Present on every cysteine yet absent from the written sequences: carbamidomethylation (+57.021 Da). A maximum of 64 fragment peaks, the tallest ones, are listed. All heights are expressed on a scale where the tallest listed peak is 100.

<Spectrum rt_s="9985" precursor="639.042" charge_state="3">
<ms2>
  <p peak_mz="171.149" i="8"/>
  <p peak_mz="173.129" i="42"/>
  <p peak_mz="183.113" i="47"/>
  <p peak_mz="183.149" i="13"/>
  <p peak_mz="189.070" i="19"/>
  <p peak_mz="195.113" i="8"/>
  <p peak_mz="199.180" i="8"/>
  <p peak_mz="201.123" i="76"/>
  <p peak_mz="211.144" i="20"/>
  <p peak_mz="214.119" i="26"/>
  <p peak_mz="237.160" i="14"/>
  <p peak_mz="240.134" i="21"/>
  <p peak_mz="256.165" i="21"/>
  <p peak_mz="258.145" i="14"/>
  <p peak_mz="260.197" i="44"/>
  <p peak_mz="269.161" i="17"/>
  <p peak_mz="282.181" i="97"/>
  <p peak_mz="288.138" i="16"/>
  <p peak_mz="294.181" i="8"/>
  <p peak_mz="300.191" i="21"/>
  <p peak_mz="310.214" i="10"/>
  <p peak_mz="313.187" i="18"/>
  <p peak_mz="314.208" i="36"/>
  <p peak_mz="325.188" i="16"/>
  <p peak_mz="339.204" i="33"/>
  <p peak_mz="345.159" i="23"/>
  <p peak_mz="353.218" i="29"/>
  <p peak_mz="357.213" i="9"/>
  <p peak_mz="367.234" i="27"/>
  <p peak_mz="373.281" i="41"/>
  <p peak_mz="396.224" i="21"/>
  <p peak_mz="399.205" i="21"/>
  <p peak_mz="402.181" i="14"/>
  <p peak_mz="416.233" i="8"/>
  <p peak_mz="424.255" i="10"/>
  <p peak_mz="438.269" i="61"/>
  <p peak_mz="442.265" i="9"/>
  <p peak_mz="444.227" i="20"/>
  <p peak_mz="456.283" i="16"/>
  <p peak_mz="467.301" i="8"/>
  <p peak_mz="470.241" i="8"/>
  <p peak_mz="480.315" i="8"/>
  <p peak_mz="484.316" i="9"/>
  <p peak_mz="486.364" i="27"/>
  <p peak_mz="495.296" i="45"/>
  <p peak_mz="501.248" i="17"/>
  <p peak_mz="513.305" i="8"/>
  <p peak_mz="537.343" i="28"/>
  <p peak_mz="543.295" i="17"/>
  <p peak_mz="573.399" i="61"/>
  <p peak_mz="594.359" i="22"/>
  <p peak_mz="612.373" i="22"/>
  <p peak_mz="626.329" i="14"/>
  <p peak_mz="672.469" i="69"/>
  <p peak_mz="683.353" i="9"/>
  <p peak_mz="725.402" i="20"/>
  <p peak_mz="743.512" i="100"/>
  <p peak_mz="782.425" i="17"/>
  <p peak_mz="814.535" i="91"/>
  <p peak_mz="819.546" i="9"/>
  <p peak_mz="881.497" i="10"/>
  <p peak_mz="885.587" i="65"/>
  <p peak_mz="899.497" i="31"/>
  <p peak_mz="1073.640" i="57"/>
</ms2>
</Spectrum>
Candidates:
#1 VTVVGVGMVGMAAAVSILLK | very high, 99%
PTMs: none
Molecular formula: C86H155N21O23S2
Theoretical neutral mass: 1914.1046 Da
Intensity explained: 72%
Bond coverage: 14 of 19
Observed mass: 1914.104 Da
Residues whose order the peaks leave open: V1-T2, V4-G5, V6-G7, M8-V9, L19-K20
Ion assignments: y7 743.51 | b3-18 282.18 | y8 814.54 | b2 201.12 | y6 672.47 | y9 885.59 | y5 573.40 | b5-18 438.27 | y11 1073.64 | b2-18 183.11 | y2 260.20 | a2 173.13 | y3 373.28 | internal-SIL 314.21 | b10 899.50 | b6-18 537.34 | y4 486.36 | internal-GVG 214.12 | internal-GVGM 345.16 | b7-18 594.36 | b7 612.37 | internal-VVG 256.17 | internal-AVS-18 240.13 | b3 300.19 | b8-18 725.40 | internal-GM 189.07 | internal-VGVG 313.19 | b5 456.28 | internal-VGM 288.14 | internal-AVS 258.15 | b10-18 881.50 | internal-TVVG 357.21

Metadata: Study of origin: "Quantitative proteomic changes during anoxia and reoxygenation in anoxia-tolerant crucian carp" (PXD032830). Sample details: organism: Carassius carassius. The proteins underwent trypsin digestion. Mass spectrometer: Q Exactive.